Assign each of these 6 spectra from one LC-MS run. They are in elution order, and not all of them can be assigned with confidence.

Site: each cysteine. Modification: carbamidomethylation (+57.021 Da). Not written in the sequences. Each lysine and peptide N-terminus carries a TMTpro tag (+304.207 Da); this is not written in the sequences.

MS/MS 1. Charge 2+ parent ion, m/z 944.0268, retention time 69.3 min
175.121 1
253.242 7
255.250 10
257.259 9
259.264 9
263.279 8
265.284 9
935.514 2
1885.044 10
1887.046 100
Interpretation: KEAESSPFVER
Posterior probability: 0.60
Could also be: something unlisted (0.40)
Peaks accounted for: 175.121: y1 | 935.514: precursor-NH3^2 | 1887.046: precursor

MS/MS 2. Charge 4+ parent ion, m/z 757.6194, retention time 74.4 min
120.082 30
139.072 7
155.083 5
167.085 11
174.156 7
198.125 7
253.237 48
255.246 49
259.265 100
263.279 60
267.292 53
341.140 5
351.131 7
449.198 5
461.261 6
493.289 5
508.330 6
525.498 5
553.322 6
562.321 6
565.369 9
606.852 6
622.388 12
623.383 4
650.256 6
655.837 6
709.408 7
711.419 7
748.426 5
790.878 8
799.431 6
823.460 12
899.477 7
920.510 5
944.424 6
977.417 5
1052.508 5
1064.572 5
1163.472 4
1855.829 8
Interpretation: TSSFAEPGGGGGGGGGGPGGSASGPGGSGGGK
Posterior probability: 0.60
Could also be: something unlisted (0.40)
Peaks accounted for: 565.369: y3 | 622.388: y4 | 709.408: y5 | 823.460: y7 | 920.510: y8 | 1064.572: y10 | 493.289: b2 | 748.426: y6-H2O | 562.321: b3-H2O | 120.082: imm. F

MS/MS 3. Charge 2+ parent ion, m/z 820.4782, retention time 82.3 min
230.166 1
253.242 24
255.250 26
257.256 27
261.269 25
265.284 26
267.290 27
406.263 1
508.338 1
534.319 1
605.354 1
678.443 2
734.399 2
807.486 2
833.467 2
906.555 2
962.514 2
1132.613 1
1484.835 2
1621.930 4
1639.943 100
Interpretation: TQAEVEGLGK
Posterior probability: 0.90
Peaks accounted for: 508.338: y2 | 678.443: y4 | 807.486: y5 | 906.555: y6 | 406.263: b1 | 534.319: b2 | 605.354: b3 | 734.399: b4 | 833.467: b5 | 962.514: b6 | 1132.613: b8 | 1639.943: precursor

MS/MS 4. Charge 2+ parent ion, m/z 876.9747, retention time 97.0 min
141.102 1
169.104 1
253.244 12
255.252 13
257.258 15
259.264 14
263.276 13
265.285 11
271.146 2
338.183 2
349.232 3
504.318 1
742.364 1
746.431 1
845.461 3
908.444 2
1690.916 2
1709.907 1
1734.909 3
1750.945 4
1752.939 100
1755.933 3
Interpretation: QAELVPATVSDYR
Posterior probability: 0.90
Peaks accounted for: 338.183: y2 | 908.444: y8 | 504.318: b2 | 746.431: b4 | 1752.939: precursor

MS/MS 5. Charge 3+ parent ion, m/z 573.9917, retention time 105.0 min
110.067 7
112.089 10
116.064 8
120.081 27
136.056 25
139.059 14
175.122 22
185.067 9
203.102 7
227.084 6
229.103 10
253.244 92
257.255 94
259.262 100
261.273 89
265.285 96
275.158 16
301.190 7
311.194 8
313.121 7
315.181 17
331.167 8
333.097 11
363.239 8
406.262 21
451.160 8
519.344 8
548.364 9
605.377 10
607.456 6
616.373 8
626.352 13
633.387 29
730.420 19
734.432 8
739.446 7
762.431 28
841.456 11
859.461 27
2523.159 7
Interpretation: TINEVENQVLTR
Posterior probability: 0.99
Peaks accounted for: 616.373: y5 | 730.420: y6 | 859.461: y7 | 406.262: b1 | 519.344: b2 | 633.387: b3 | 762.431: b4 | 841.456: y7-H2O | 734.432: a4

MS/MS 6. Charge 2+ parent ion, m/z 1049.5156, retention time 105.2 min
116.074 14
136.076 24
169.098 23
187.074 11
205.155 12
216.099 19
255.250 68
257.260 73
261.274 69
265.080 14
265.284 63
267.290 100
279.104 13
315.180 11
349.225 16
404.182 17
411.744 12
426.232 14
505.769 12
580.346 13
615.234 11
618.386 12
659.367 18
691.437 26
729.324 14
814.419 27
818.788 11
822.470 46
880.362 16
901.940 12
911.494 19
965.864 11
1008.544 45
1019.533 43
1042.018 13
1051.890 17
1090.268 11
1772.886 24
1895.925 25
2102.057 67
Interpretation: SSIVMGEPISQSSSNSSP
Posterior probability: 0.90
Peaks accounted for: 404.182: y4 | 880.362: y9 | 691.437: b4 | 822.470: b5 | 1008.544: b7 | 1895.925: b16

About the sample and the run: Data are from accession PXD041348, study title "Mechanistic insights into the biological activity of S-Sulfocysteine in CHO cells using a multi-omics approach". Source species: Cricetulus griseus. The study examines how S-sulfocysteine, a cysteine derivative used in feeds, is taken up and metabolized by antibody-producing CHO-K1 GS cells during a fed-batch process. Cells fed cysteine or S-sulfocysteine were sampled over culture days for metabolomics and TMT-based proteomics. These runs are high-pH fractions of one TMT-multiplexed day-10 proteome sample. Sample details: run type: fraction series; strain: CHO-K1 GS; material: cells; extract: tryptic peptides, high pH reversed-phase fraction; fraction: fraction 2. Protease: trypsin. MS used: timsTOF Pro.